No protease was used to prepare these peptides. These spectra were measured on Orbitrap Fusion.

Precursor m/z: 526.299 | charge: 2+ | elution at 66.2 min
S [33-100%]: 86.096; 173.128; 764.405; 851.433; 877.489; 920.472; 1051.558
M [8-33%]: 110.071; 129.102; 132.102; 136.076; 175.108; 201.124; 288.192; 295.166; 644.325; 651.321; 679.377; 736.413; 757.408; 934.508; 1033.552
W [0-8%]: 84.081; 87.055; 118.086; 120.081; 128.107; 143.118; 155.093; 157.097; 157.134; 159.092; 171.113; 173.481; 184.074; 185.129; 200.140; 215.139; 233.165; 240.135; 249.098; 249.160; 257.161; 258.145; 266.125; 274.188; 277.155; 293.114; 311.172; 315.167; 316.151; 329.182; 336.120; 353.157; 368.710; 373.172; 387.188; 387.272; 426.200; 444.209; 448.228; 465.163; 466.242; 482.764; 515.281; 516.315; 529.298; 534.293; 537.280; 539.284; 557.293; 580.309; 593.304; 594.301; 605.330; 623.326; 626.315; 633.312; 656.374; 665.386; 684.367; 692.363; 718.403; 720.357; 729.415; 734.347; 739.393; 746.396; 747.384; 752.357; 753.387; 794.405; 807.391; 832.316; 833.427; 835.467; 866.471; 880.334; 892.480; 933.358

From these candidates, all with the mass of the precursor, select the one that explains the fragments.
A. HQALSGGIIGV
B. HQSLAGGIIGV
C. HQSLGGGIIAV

B
Matches among the b and y ions: 10 for A, 12 for B and 5 for C.

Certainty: near certain, 99%
What each peak is: 86.10 L/I immonium; 110.07 H immonium; 118.09 y1; 157.10 y2-H2O; 175.11 y2; 249.10 b2-NH3; 266.13 b2; 288.19 y3; 311.17 int(QSL-H2O); 329.18 int(QSL); 353.16 b3; 448.23 b4-H2O; 466.24 b4; 537.28 b5; 594.30 b6; 623.33 a7; 633.31 b7-H2O; 651.32 b7; 736.41 a8; 746.40 b8-H2O; 747.38 b8-NH3; 764.41 b8; 877.49 b9; 934.51 b10
Probable co-eluting peptide: SLDAKEIYL (2+), giving 132.10 y1; 201.12 b2; 295.17 y2; 316.15 b3; 387.19 b4; 515.28 b5; 644.33 b6; 665.39 y5; 757.41 b7; 920.47 b8